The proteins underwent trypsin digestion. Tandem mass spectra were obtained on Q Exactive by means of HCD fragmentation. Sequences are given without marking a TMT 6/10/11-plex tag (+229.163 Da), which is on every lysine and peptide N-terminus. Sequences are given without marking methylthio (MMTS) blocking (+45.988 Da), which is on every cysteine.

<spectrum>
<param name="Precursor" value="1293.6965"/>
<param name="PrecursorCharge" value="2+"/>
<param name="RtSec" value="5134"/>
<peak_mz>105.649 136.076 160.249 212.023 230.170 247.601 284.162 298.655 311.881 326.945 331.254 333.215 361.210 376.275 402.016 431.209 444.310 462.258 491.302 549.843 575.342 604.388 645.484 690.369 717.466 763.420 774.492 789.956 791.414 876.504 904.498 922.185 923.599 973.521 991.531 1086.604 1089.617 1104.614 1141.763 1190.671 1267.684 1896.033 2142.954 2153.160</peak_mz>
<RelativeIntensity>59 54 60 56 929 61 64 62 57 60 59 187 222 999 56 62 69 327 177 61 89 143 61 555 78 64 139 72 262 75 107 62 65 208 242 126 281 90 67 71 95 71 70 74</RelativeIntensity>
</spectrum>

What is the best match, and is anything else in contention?
#1 MTLDTLSIYETPSMGLLDK (confidence 99%)

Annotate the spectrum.
136.076 is immonium Y, 230.170 is tag ion, 333.215 is a_1, 361.210 is b_1, 376.275 is y_1, 462.258 is b_2, 491.302 is y_2, 575.342 is b_3, 604.388 is y_3, 690.369 is b_4, 717.466 is y_4, 763.420 is a_5, 774.492 is y_5, 791.414 is b_5, 876.504 is a_6, 904.498 is b_6, 973.521 is b_7-H2O, 991.531 is b_7, 1086.604 is b_8-H2O, 1089.617 is y_8, 1104.614 is b_8, 1190.671 is y_9, 1267.684 is b_9

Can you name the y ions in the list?
y1, y2, y3, y4, y5, y8 and y9.

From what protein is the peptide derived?
Eukaryotic translation initiation factor 3 subunit B (EIF3B, A0A4P1LX85), residues 748 to 766.